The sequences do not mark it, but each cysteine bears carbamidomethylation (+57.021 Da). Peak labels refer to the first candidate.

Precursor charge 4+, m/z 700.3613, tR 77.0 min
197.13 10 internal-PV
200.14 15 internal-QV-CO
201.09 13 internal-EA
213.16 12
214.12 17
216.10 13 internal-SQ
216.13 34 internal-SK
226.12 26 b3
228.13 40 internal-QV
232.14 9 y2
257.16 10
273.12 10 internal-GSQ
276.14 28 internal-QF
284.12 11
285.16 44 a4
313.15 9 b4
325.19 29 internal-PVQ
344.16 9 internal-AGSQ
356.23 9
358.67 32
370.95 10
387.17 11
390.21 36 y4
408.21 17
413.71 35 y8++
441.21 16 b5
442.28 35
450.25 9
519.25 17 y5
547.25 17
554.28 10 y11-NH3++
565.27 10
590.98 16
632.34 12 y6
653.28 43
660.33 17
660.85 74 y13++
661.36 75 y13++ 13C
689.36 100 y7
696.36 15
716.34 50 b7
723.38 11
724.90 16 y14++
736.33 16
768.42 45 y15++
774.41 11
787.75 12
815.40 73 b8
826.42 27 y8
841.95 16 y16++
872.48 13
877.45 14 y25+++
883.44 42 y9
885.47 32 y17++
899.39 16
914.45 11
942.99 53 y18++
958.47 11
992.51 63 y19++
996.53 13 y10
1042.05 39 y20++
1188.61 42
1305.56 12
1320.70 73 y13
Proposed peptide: PAGSQFQVVDSFSKPVQLGHGLEASGR
Estimated confidence: 0.99
Mods: none; Calculated monoisotopic mass: 2797.4147 Da; Mass error: +0.5 ppm; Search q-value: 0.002; Protein match: Ppx/GppA phosphatase (Pden_3989, A1B961); Protein positions: 48-74; Taxon: Paracoccus denitrificans; Neutral mass: 2797.416 Da; Residues the ladder does not order: P1-A2, F6-Q7, P15-Q17, A24-S25, G26-R27

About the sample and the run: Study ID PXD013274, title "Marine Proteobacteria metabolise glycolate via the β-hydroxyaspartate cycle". This sample is of Paracoccus denitrificans PD1222 origin. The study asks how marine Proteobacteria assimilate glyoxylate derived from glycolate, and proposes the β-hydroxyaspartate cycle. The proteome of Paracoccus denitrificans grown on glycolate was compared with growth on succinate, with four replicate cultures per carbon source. The sample: strain: PD1222; material: cells; time: mid-exponential phase; extract: SDS lysate, tryptic peptides (SP3). enzyme=trypsin. The experiment used Q Exactive as its mass spectrometer.